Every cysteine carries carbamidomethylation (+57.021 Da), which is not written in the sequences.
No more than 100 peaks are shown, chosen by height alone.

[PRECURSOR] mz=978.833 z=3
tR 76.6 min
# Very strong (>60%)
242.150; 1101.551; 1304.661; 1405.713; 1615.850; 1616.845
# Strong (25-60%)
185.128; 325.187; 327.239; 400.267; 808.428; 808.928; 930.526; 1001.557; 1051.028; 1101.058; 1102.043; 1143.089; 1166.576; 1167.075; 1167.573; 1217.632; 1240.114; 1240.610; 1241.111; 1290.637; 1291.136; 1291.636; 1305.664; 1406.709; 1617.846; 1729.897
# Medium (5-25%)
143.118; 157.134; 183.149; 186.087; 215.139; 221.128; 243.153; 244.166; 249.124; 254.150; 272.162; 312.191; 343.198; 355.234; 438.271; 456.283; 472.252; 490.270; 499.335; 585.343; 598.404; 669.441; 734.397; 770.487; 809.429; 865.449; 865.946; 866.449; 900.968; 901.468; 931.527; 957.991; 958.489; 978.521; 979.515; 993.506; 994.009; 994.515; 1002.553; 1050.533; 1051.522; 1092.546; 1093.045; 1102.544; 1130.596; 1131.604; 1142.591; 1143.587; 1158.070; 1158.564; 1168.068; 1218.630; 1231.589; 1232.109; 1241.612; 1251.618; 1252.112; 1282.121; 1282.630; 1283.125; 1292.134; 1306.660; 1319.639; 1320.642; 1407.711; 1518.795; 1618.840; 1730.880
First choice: LAGLTFMTNANANPLTSSEACTAVVRPK
Estimated confidence: 0.99
PTMs: only the fixed ones
Formula: C125H208N36O41S2
Theoretical neutral mass: 2933.4739 Da
Neutral mass: 2933.477 Da
Residues the ladder does not order: L1-A2, P27-K28
Assignments: 157.134 is a2, 185.128 is b2, 186.087 is internal NA, 215.139 is internal LT, 221.128 is internal TF-CO, 242.150 is b3, 243.153 is b3 13C, 244.166 is y2, 249.124 is internal TF, 254.150 is internal GLT-H2O, 272.162 is internal GLT, 312.191 is internal PLT, 325.187 is internal NPL, 327.239 is a4, 343.198 is internal AGLT, 355.234 is b4, 400.267 is y3, 438.271 is b5-H2O, 456.283 is b5, 499.335 is y4, 585.343 is b6-H2O, 598.404 is y5, 669.441 is y6, 734.397 is b7, 770.487 is y7, 808.428 is y15++, 808.928 is y15++ 13C, 809.429 is y15++ 13C2, 865.449 is y16++, 865.946 is y16++ 13C, 866.449 is y16++ 13C2, 900.968 is y17++, 901.468 is y17++ 13C, 930.526 is y8, 931.527 is y8 13C, 957.991 is y18++, 958.489 is y18++ 13C, 993.506 is y19++, 994.009 is y19++ 13C, 994.515 is y19++ 13C2, 1001.557 is y9, 1002.553 is y9 13C, 1050.533 is y20++, 1051.028 is y20++ 13C, 1051.522 is y20++ 13C2, 1092.546 is y21-NH3++, 1093.045 is y21-NH3++ 13C, 1101.058 is y21++, 1101.551 is y21++ 13C, 1102.043 is y21++ 13C2, 1102.544 is y21++ 13C3, 1130.596 is y10, 1131.604 is y10 13C, 1158.070 is y22-NH3++, 1158.564 is y22-NH3++ 13C, 1166.576 is y22++, 1167.075 is y22++ 13C, 1167.573 is y22++ 13C2, 1168.068 is y22++ 13C3, 1217.632 is y11, 1218.630 is y11 13C, 1231.589 is y23-NH3++, 1240.114 is y23++, 1240.610 is y23++ 13C, 1241.111 is y23++ 13C2, 1241.612 is y23++ 13C3, 1282.121 is y24-NH3++, 1282.630 is y24-NH3++ 13C, 1283.125 is y24-NH3++ 13C2, 1290.637 is y24++, 1291.136 is y24++ 13C, 1291.636 is y24++ 13C2, 1292.134 is y24++ 13C3, 1304.661 is y12, 1305.664 is y12 13C, 1306.660 is y12 13C2, 1319.639 is b13, 1320.642 is b13 13C, 1405.713 is y13, 1406.709 is y13 13C, 1407.711 is y13 13C2, 1518.795 is y14, 1615.850 is y15, 1616.845 is y15 13C, 1617.846 is y15 13C2, 1618.840 is y15 13C3, 1729.897 is y16

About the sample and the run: Biological source: Dicentrarchus labrax. Recorded for this sample: material: blood serum. Digested with trypsin. Instrument of acquisition: Orbitrap Exploris 480.